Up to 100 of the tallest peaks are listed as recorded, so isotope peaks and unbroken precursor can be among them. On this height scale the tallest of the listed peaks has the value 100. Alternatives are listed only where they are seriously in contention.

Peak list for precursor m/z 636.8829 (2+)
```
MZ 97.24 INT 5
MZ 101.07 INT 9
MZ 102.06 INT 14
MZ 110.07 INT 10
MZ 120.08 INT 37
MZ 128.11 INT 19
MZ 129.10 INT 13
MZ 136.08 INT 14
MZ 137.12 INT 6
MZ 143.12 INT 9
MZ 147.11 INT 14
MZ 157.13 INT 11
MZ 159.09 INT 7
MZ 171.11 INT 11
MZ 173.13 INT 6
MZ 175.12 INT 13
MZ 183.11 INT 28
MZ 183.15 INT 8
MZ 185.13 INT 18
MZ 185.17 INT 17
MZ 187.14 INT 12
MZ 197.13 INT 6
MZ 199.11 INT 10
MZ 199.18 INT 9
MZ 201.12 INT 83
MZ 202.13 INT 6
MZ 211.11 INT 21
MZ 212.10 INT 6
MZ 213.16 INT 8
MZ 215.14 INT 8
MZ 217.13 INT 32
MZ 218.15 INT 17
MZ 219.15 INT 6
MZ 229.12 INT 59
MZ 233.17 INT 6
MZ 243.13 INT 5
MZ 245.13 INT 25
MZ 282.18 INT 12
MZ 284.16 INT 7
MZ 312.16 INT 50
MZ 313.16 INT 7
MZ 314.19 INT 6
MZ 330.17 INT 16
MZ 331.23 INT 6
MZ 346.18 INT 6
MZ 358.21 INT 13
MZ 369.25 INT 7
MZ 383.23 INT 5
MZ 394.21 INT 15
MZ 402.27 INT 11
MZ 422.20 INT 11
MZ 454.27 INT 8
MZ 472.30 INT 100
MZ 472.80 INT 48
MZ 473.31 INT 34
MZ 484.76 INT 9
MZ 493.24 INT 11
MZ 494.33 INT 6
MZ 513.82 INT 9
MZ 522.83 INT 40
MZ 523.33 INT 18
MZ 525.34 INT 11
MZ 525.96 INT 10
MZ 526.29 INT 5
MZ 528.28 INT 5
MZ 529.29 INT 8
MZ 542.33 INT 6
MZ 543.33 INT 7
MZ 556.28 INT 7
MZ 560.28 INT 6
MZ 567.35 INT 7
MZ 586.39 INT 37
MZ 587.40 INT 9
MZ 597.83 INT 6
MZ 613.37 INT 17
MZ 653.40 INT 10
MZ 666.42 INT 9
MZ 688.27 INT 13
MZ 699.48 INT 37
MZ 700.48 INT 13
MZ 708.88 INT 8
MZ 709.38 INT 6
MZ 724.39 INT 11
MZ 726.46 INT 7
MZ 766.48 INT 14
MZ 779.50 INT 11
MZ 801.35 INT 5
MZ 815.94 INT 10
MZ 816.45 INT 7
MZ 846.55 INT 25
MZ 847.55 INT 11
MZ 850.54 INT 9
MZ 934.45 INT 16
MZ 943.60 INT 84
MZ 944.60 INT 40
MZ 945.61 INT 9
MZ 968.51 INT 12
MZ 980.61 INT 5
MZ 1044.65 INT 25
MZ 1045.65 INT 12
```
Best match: EVTPFLLAAIAK, 99%
Precursor mass error: +1.8 ppm; Bond coverage: 9 of 11; Residues the ladder does not order: E1-V2, L7-A8
Fragment annotation:
  147.11 y1
  218.15 y2
  331.23 y3
  402.27 y4
  586.39 y6
  699.48 y7
  846.55 y8
  943.60 y9
  472.30 y9++
  1044.65 y10
  522.83 y10++
  229.12 b2
  330.17 b3
  129.10 y1-H2O
  513.82 y10-H2O++
  211.11 b2-H2O
  312.16 b3-H2O
  556.28 b5-H2O
  102.06 a1
  201.12 a2
  157.13 int(LA-CO)
  171.11 int(TP-CO)
  185.13 int(LA)
  199.11 int(TP)
  217.13 int(PF-CO)
  245.13 int(PF)
  346.18 int(TPF)
  358.21 int(PFL)
  369.25 int(LLAA)
  542.33 int(PFLLA)
  613.37 int(PFLLAA)
  120.08 imm. F
  202.13 a2 13C
  313.16 b3-H2O 13C
  472.80 y9++ 13C
  473.31 y9++ 13C2
  523.33 y10++ 13C
  587.40 y6 13C
  700.48 y7 13C
  847.55 y8 13C
  944.60 y9 13C
  945.61 y9 13C2
  1045.65 y10 13C

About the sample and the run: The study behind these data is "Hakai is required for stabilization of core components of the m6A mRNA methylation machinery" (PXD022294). In terms of species, the sample is from Drosophila melanogaster. Recorded for this sample: strain: S2R+; material: cells; silac mix: Hakai knockdown (heavy) vs lacZ control knockdown (light), forward. The sample was digested using trypsin. Acquired on Q Exactive Plus with HCD.